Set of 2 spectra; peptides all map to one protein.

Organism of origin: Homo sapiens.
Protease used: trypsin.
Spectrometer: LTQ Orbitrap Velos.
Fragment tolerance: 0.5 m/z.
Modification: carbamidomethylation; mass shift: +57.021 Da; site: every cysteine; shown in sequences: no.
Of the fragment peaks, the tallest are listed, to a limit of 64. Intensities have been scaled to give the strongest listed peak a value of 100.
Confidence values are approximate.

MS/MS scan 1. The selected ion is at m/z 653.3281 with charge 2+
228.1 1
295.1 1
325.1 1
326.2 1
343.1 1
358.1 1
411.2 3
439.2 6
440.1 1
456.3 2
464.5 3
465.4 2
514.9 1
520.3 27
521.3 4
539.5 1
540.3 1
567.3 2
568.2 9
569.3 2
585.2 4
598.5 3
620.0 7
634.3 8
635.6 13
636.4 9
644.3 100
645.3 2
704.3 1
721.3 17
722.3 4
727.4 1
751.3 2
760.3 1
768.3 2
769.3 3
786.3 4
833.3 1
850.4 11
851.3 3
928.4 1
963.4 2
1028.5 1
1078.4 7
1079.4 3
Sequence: QVDLESNPQNR[Label:13C(6)]
Certainty: 99%
Runners-up: none
Explained peaks: 644.3: precursor-18^2+, 520.3: y4, 721.3: y6, 850.4: y7, 568.2: b5-17, 634.3: y5, 1078.4: y9, 439.2: b4-17, 786.3: b7, 585.2: b5, 722.3: y6 isotope, 521.3: y4 isotope, 1079.4: y9 isotope, 769.3: b7-17, 851.3: y7 isotope, 768.3: b7-18, 963.4: y8, 569.3: b5-17 isotope, 295.1: y2, 440.1: b4-17 isotope

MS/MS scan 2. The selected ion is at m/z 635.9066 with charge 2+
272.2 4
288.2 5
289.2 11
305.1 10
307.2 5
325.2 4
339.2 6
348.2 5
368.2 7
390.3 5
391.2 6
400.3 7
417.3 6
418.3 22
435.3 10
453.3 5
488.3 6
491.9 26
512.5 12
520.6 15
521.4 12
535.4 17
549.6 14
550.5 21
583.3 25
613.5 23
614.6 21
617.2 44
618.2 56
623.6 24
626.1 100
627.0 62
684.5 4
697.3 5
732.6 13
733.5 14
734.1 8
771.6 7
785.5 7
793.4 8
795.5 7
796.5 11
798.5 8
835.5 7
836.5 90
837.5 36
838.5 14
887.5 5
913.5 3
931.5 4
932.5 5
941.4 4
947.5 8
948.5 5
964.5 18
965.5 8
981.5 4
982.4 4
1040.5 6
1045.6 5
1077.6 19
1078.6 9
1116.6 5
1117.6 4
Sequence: GK[Label:13C(6)15N(2)]LQPVSTILAK[Label:13C(6)15N(2)]
Certainty: 99%
Runners-up: none
Explained peaks: 836.5: y8, 837.5: y8 isotope, 418.3: b4-17, 1077.6: y10, 964.5: y9, 535.4: y5-18, 289.2: b3-18, 435.3: b4, 1078.6: y10 isotope, 947.5: y9-17, 965.5: y9 isotope, 417.3: b4-18, 339.2: y3, 1116.6: b11, 1045.6: b10, 948.5: y9-17 isotope, 307.2: b3, 932.5: b9, 1117.6: b11 isotope

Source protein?
Probable helicase with zinc finger domain (HELZ, P42694).